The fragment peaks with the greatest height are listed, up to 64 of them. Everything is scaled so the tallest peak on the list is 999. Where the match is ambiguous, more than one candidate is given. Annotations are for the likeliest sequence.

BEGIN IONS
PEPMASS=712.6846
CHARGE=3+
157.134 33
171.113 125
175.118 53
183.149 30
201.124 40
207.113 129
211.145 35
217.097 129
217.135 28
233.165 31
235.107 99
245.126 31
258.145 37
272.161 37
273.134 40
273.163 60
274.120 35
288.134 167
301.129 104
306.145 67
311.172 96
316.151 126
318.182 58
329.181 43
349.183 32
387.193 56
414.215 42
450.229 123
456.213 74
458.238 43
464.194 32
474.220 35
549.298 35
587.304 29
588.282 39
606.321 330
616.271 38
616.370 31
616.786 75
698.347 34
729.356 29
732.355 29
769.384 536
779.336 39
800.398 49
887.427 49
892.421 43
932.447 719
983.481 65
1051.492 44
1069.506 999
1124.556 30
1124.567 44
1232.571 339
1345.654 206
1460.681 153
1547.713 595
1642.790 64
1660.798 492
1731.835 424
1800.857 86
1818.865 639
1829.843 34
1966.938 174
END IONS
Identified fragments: 171.113 b2, 175.118 y1, 201.124 internal-LS, 207.113 internal-FS-28, 217.097 internal-FS-18, 235.107 internal-FS, 245.126 y2-17, 258.145 internal-GVT, 272.161 internal-SAL, 273.134 internal-YH-28, 288.134 internal-FSA-18, 301.129 internal-YH, 306.145 internal-FSA, 316.151 internal-LSD, 318.182 b3, 349.183 y3, 414.215 internal-LYH, 450.229 y4, 458.238 b5-18, 464.194 internal-YHY, 549.298 y5, 606.321 y6, 616.786 y10(2+), 769.384 y7, 932.447 y8, 1051.492 y9-18, 1069.506 y9, 1232.571 y10, 1345.654 y11, 1460.681 y12, 1547.713 y13, 1642.790 y14-18, 1660.798 y14, 1731.835 y15, 1800.857 y16-18, 1818.865 y16
Peptide: GLFSALSDLYHYYGVTSSR
Probability correct: 0.99
Next best: none in contention
Modified residues: none | Monoisotopic mass: 2135.0324 Da | Precursor error: -0.2 ppm | Explained intensity: 85% | Bond coverage: 16 of 18 | Order taken from the database: G1-L2

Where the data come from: The sample was prepared from Verticillium dahliae JR2. Mycelia grown 2 days in simulated xylem medium in light; GFP-trap pull-down; chloroform-methanol extraction; trypsin digestion with RapiGest; StageTip cleanup; LC-MS/MS on Q Exactive HF (HCD); MaxQuant/Perseus label-free analysis. Conditions of this sample: strain: JR2; material: mycelium; medium: simulated xylem medium; time: 2 days; extract: GFP pull-down eluate. Protease for the digest: trypsin. Instrument = Q Exactive HF. Processing: isotope clusters collapsed and converted to charge 1; other peaks left as measured.